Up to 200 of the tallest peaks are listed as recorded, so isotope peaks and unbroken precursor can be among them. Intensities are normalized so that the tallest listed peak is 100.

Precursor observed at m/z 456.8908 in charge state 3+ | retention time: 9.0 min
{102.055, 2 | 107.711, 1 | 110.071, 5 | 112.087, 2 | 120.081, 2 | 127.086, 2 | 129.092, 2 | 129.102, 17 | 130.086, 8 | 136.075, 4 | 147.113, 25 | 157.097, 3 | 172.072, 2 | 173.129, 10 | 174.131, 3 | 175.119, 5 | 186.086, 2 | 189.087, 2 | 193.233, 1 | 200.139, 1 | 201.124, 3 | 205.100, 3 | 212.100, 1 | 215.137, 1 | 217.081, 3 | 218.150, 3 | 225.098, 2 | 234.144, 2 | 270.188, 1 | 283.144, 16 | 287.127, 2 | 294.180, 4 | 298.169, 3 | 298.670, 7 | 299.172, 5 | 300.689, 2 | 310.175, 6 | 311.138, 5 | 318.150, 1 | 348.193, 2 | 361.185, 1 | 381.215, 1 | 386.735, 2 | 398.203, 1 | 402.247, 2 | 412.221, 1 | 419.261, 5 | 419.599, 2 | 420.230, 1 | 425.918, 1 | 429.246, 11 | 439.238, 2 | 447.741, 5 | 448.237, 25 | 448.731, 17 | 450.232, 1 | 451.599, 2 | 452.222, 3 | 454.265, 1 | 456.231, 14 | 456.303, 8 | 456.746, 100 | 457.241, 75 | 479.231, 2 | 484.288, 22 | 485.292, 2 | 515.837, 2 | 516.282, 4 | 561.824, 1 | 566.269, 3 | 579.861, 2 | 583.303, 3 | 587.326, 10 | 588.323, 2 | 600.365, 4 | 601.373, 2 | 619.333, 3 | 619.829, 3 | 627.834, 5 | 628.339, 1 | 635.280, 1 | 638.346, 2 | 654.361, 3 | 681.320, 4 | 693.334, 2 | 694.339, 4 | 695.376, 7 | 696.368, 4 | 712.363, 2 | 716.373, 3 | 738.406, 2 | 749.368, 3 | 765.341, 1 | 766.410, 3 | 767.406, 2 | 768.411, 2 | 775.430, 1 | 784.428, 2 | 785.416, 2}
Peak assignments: 175.12 -> y1, 402.25 -> y3, 516.28 -> y4, 587.33 -> y5, 716.37 -> y6, 225.10 -> b2, 452.22 -> b4, 566.27 -> b5, 635.28 -> b6-H2O, 318.15 -> b6-H2O^2, 102.06 -> E immonium, 110.07 -> H immonium, 112.09 -> R-NH3 immonium
Candidates:
  HSLNNSEANINR - 90%
Modifications: none
Precursor error: -2.6 ppm
Matched intensity: 7%
Bonds covered: 8 of 11
Protein's organism: Cellulophaga lytica
Precursor neutral mass: 1367.651 Da

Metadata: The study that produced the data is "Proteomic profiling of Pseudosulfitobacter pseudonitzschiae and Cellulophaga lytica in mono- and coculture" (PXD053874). Species listed for the study: Cellulophaga lytica and Pseudosulfitobacter pseudonitzschiae. The sample: material: cells from agar colonies; medium: RMAR agar (1.2% agar). The protein sample was treated with trypsin for digestion. Fragmentation: HCD; instrument: Orbitrap Exploris 480.